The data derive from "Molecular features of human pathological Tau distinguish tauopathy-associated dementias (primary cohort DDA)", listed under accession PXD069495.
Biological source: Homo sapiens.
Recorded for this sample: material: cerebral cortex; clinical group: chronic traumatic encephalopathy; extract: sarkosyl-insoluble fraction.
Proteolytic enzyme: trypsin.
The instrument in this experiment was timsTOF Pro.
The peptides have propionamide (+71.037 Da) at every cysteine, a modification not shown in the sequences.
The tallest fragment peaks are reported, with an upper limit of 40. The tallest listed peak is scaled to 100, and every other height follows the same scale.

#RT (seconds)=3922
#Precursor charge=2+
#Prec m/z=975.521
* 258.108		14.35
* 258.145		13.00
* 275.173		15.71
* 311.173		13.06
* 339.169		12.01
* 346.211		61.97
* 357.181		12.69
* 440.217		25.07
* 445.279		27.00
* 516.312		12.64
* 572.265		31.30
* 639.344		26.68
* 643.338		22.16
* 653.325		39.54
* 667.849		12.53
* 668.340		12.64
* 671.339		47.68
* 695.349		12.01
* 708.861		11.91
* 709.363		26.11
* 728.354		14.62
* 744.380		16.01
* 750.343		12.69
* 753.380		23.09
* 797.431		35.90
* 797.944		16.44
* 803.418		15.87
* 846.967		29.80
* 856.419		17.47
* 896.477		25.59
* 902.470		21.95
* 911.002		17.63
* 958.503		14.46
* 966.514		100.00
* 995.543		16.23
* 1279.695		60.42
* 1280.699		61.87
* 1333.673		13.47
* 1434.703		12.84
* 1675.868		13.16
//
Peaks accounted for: none made
Best candidate: none found
Measured neutral mass: 1949.027 Da